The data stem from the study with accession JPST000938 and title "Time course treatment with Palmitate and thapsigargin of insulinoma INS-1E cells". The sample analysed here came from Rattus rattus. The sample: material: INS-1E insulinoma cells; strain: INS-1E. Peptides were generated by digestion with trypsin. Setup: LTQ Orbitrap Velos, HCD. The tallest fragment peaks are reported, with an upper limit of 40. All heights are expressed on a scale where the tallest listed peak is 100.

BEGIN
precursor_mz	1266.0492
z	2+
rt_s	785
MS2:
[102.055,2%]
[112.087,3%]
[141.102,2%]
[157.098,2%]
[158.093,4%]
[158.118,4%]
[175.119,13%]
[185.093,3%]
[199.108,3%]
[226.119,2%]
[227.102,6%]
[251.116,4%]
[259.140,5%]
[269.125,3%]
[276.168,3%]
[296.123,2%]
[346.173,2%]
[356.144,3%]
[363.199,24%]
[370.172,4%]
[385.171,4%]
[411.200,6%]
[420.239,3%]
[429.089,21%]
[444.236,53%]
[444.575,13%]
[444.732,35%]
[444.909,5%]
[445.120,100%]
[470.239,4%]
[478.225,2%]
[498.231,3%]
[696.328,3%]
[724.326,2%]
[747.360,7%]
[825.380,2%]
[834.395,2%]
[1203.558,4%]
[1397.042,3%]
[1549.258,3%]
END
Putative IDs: {"(ac)-M(ox)ERSPEEGAGPEPSGQSPATDSTR": "probable, 90%"}
Modified residues: acetylation on the N-terminus and oxidation on M1
Elemental formula: C100H159N31O44S
Monoisotopic mass: 2530.0878 Da
Error: -1.6 ppm
Matched intensity: 22%
Cleavages seen: 7 of 23
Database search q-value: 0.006
From protein: Extended synaptotagmin-1 (Esyt1, Q9Z1X1)
Residues: 1-24
Stretches of unproven order: M1-E12, P13-Q16, P18-T20
Matched peaks:
363.199  y3
175.119  y1
747.360  y7
411.200  b3-CH4SO
259.140  y2-NH3
1203.558  y12
158.093  y1-NH3
276.168  y2
112.087  Imm-R-NH3
498.231  b4-CH4SO
102.055  Imm-E
478.225  y4
346.173  y3-NH3
834.395  y8
724.326  b6-CH4SO